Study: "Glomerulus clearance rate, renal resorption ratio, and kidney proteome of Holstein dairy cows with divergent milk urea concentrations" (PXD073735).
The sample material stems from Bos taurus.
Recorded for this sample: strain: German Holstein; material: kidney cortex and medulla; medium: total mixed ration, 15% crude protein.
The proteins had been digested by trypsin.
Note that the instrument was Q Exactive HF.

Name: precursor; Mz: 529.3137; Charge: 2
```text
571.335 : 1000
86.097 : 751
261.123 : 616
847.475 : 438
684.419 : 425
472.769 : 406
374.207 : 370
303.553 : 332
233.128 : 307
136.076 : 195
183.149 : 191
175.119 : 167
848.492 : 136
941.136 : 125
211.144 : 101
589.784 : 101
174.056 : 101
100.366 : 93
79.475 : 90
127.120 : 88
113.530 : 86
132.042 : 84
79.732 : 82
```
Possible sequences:
* LPYLPWIR [secure, 99%]
Molecular formula: C54H80N12O10 | Precursor mass error: +0.8 ppm | Matched intensity: 79% | Bond coverage: 5 of 7 | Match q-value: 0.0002 | Protein: Chloride voltage-gated channel Ka (CLCNKA, E1B792) | Protein positions: 529-536 | Stretches of unproven order: P5-I7
Interpreted peaks:
  571.335 y4
  86.097 immonium L/I
  261.123 int. PY
  847.475 y6
  684.419 y5
  472.769 y7^2+
  374.207 b3
  233.128 int. PY-CO
  136.076 immonium Y
  183.149 a2
  175.119 y1
  211.144 b2